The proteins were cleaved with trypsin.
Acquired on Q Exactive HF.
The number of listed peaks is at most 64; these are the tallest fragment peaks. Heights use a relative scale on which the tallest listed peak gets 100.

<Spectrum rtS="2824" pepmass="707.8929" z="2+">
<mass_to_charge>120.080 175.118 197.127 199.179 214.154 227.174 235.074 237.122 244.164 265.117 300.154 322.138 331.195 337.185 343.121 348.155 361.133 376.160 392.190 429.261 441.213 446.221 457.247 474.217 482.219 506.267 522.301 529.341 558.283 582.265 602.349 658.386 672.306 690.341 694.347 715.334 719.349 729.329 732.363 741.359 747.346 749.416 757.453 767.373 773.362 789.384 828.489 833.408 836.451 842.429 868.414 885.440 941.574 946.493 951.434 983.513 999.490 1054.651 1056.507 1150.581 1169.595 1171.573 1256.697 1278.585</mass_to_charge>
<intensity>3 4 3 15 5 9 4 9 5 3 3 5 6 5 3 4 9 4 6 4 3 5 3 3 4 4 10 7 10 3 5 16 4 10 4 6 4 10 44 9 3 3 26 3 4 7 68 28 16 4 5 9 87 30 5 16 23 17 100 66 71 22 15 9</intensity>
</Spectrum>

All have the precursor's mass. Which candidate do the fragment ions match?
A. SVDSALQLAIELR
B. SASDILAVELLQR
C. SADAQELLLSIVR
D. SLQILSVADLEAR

SASDILAVELLQR, candidate B. For the b and y ions, the match counts are 1 for A, 9 for B, 3 for C and 1 for D.

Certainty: high
Labelled peaks:
175.118  y1
529.341  y4
658.386  y5
757.453  y6
828.489  y7
941.574  y8
1054.651  y9
361.133  b4
474.217  b5
343.121  b4-H2O
446.221  a5
300.154  int AVE